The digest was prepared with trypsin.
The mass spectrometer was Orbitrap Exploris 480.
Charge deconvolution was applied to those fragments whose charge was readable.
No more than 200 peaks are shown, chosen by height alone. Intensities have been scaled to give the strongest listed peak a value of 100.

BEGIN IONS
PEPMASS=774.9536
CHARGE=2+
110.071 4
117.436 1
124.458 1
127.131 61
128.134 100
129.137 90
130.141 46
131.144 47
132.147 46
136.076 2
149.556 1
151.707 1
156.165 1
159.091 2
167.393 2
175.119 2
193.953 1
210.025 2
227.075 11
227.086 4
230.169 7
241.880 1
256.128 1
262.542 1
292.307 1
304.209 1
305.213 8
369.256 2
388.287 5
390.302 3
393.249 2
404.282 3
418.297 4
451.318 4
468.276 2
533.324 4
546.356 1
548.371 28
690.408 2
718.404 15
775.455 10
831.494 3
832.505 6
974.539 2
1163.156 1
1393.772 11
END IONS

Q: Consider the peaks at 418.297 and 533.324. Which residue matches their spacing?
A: Measured gap 115.027 versus residue mass 115.027: a match to aspartate (D).

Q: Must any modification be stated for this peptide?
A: Reportable modification: yes; a TMTpro tag on the N-terminus and a TMTpro tag on K8.

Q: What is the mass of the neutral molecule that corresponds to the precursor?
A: Taking the proton mass 1.00728 off the m/z and then multiplying by 2 gives 1547.893 Da.

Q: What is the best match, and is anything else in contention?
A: (tmtpro)-IDGQPWPK(tmtpro) (0.98)

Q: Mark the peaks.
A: 127.13 (reporter ion), 128.13 (reporter ion), 129.14 (reporter ion), 130.14 (reporter ion), 131.14 (reporter ion), 132.15 (reporter ion), 159.09 (W immonium), 305.21 (cleaved tag), 390.30 (a1), 418.30 (b1), 451.32 (y1), 533.32 (b2), 548.37 (y2), 690.41 (a4), 718.40 (b4), 831.49 (y4)

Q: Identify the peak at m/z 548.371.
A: m/z 548.371, ion y2, the last 2 residues (PK), charge 1+.

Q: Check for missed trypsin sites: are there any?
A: No.